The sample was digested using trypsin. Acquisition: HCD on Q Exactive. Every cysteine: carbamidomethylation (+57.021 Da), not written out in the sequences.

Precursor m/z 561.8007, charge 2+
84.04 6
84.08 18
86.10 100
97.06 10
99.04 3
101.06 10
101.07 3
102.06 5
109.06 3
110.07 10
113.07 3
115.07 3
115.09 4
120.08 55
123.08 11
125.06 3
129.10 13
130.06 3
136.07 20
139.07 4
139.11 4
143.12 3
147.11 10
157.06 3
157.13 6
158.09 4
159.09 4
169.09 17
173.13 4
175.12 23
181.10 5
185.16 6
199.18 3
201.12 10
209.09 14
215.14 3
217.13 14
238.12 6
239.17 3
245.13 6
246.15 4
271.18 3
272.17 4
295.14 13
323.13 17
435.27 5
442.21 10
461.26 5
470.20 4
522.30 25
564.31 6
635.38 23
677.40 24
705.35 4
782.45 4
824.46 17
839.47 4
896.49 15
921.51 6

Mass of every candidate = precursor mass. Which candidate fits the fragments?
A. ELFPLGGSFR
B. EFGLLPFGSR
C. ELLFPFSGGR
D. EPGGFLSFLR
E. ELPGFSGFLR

It's D: EPGGFLSFLR. b and y ions with a match: 1 for A, 1 for B, 1 for C, 7 for D and 2 for E.

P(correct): 0.99
Fragment annotation: 84.04 = Imm-E-H2O | 86.10 = Imm-L/I | 102.06 = a1 | 120.08 = Imm-F | 158.09 = y1-NH3 | 173.13 = int. LS-CO | 175.12 = y1 | 201.12 = int. LS | 209.09 = b2-H2O | 271.18 = y2-NH3 | 323.13 = b4-H2O | 435.27 = y3 | 470.20 = b5-H2O | 522.30 = y4 | 635.38 = y5 | 782.45 = y6 | 839.47 = y7 | 896.49 = y8